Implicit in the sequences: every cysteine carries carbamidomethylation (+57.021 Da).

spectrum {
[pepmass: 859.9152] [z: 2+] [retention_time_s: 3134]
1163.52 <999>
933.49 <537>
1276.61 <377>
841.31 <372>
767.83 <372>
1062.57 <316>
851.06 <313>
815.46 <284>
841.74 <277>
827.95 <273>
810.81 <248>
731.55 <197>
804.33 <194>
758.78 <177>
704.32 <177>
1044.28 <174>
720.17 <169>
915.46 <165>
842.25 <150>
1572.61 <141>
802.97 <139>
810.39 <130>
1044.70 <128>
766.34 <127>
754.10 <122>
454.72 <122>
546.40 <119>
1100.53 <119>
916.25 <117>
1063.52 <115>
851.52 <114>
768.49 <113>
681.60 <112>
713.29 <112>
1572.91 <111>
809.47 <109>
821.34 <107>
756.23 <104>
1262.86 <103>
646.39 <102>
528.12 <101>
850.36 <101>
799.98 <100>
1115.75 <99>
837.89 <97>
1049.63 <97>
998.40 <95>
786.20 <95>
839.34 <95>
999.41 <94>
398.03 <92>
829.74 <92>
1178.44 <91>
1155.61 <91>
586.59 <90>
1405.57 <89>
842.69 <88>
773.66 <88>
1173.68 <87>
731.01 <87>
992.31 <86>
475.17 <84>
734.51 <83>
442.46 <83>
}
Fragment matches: 475.17: y4 | 546.40: y5 | 767.83: y13(2+) | 804.33: y7 | 851.06: prec-H2O(2+) | 915.46: b8 | 933.49: y8 | 1062.57: y9 | 1063.52: y9 isotope | 1155.61: b10-H2O | 1163.52: y10 | 1173.68: b10 | 1276.61: y11 | 1405.57: y12 | 1572.61: b14
Hits:
1. LAEELTEEEEAAKEK | confident
Calculated monoisotopic mass: 1717.8258 Da
Cleavages seen: 10 of 14
Species: Prymnesium parvum
Observed mass: 1717.816 Da

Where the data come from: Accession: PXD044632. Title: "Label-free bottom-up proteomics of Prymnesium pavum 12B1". Taxon: Prymnesium parvum. Sample conditions: strain: 12B1; material: lyophilized cell pellet; extract: tryptic peptides (urea/SDS lysate). Digestion of the proteins employed trypsin. The instrument in this experiment was Orbitrap Fusion; ions were fragmented by CID. Low-resolution MS/MS; allow 0.5 m/z on fragment masses.